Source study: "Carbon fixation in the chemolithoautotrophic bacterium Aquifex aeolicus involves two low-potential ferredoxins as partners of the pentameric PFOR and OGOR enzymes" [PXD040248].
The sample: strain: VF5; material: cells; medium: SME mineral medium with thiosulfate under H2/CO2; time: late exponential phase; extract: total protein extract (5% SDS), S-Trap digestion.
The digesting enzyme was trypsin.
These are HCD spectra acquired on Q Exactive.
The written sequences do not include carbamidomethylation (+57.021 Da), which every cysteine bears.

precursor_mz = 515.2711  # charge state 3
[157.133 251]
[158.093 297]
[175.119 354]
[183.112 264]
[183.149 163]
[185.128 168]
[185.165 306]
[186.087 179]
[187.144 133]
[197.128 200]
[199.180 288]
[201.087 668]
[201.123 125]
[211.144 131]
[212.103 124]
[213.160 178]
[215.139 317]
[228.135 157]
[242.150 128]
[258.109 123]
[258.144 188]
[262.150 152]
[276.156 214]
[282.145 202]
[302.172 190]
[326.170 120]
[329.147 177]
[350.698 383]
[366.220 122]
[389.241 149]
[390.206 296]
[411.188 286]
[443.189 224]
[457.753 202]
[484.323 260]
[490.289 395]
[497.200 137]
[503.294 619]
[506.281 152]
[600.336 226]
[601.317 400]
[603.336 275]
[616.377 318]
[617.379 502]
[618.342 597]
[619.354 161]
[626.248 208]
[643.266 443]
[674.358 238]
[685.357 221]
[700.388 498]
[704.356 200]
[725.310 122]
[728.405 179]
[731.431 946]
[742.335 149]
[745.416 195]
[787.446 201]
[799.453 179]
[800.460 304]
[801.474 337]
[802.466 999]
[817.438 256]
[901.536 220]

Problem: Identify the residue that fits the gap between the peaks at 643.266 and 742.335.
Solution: The gap comes to 99.069. The residue that fits is valine (V), residue mass 99.068.

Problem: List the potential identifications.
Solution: NAQEAEVALQTLEK
P(correct): 0.99

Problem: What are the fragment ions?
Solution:
276.156	y2
389.241	y3
490.289	y4
618.342	y5
731.431	y6
366.220	y6 2+
802.466	y7
901.536	y8
186.087	b2
443.189	b4
643.266	b6
742.335	b7
258.144	y2-H2O
600.336	y5-H2O
601.317	y5-NH3
497.200	b5-NH3
626.248	b6-NH3
725.310	b7-NH3
158.093	a2
329.147	internal-AQE

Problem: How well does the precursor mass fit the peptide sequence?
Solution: Referenced to the computed m/z of 515.2703, the error is +1.6 ppm.